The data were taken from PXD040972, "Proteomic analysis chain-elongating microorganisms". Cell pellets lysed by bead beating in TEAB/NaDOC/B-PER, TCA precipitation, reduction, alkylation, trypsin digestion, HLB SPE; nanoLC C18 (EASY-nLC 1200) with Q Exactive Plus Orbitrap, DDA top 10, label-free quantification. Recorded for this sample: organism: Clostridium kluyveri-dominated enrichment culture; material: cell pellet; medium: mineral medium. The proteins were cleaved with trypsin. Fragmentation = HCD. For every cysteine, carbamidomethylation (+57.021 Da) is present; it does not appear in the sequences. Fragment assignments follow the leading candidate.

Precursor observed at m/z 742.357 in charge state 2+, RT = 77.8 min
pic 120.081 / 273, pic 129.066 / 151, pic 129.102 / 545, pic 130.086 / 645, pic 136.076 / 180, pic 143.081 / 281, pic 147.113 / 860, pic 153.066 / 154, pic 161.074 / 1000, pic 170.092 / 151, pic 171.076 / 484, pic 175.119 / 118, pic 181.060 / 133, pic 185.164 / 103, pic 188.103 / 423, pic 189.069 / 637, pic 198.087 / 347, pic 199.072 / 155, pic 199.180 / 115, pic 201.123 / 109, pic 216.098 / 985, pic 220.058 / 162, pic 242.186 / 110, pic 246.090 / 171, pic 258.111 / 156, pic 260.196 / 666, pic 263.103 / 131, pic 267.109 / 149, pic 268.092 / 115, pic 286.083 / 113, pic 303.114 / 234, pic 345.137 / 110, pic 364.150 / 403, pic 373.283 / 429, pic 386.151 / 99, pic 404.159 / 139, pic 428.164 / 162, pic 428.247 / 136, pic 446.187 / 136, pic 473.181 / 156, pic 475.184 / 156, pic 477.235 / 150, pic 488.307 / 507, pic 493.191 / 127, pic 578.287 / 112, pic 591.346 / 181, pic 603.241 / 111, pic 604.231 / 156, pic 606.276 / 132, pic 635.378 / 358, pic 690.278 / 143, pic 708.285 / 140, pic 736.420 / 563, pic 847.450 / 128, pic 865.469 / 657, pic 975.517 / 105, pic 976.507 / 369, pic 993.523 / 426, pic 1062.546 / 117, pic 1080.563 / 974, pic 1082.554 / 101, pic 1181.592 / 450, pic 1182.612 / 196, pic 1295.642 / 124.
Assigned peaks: 120.081 imm F, 129.102 y1-H2O, 130.086 y1-NH3, 147.113 y1, 161.074 a2, 188.103 internal NT-CO, 189.069 b2, 198.087 internal NT-H2O, 216.098 internal NT, 242.186 y2-H2O, 246.090 internal MN, 258.111 internal QE, 260.196 y2, 263.103 internal FD, 286.083 b3-NH3, 303.114 b3, 345.137 internal SQE, 364.150 internal TFD, 373.283 y3, 386.151 b4-H2O, 404.159 b4, 446.187 internal TSQE, 473.181 b5-H2O, 477.235 internal TFDI, 488.307 y4, 493.191 internal ETFD, 635.378 y5, 736.420 y6, 847.450 y7-H2O, 865.469 y7, 975.517 y8-H2O, 976.507 y8-NH3, 993.523 y8, 1062.546 y9-H2O, 1080.563 y9, 1181.592 y10, 1295.642 y11
Matches:
- GMNTSQETFDIIK, firm, 99%
Share of listed intensity explained: 76%
Cleavages seen: 11 of 12
Residues the ladder does not order: G1-M2